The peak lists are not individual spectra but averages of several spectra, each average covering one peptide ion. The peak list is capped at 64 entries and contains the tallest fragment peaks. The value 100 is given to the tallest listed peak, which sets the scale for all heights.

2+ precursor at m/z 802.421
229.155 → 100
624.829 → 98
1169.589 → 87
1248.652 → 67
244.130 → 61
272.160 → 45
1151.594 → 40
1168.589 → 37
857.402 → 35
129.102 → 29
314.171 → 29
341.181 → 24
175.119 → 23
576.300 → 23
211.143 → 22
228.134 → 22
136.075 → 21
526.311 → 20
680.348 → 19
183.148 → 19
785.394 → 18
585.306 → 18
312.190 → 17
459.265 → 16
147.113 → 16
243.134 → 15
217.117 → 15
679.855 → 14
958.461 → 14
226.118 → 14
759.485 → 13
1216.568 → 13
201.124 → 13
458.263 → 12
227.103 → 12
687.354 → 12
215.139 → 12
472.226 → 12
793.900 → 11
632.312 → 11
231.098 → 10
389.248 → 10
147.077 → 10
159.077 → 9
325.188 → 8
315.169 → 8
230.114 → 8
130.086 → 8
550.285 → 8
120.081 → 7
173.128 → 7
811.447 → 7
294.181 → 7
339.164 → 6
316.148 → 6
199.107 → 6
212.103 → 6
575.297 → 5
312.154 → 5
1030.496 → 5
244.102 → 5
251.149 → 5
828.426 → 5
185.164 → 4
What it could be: {"LNQPPENWVHLTR": "very high, 99%"}
Elemental formula: C72H110N22O20
Share of listed intensity explained: 29%
Bonds covered: 8 of 12
Order not shown by the fragments: L1-N2, E6-N7, W8-V9, L11-T12
Fragment assignments:
mz,ion
624.829,y10(2+)
1248.652,y10
1151.594,y9
175.119,y1
576.300,y9(2+)
228.134,b2
526.311,y4
680.348,y11-17(2+)
679.855,y11-18(2+)
793.900,p-17(2+)
389.248,y3
550.285,b5
811.447,y6
339.164,b3-17

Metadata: Organism(s): Escherichia coli. Fragmentation: HCD.